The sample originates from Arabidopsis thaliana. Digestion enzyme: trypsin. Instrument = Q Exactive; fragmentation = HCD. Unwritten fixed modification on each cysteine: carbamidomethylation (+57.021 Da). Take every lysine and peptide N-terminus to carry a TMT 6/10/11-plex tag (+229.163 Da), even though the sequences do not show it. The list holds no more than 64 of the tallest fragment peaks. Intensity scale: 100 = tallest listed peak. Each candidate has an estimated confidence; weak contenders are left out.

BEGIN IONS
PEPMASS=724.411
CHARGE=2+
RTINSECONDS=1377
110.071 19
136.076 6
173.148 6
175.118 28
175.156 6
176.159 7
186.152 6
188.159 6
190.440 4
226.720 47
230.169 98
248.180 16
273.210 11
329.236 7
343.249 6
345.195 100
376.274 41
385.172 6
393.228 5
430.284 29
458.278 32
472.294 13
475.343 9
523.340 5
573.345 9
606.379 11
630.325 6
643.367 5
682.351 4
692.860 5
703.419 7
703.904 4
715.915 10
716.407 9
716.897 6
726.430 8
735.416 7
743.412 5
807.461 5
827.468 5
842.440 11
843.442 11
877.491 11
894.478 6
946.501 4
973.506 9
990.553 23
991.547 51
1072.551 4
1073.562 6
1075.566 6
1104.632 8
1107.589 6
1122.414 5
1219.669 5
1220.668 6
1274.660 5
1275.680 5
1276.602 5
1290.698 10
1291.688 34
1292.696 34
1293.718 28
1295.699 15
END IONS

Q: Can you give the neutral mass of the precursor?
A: Result 1446.807 Da; calc: (m/z − 1.00728) × 2.

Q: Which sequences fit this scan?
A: DIPSAEMVK
Confidence in the match: 99%

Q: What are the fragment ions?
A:
* 345.195 = b(1)
* 230.169 = intact tag
* 376.274 = y(1)
* 458.278 = b(2)
* 430.284 = a(2)
* 990.553 = y(7)
* 606.379 = y(3)
* 843.442 = b(6) isotope
* 842.440 = b(6)
* 475.343 = y(2)
* 735.416 = y(4)
* 385.172 = int(PSAE)
* 1072.551 = b(8)

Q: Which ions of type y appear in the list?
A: y1, y2, y3, y4 and y7.

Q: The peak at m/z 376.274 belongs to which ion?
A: Peak at m/z 376.274, assigned y(1): the last residue (K), charge 1+.

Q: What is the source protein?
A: Monodehydroascorbate reductase 4, peroxisomal (MDAR4, Q9LK94), residues 439 to 447 (other genes whose proteins hold it: 1).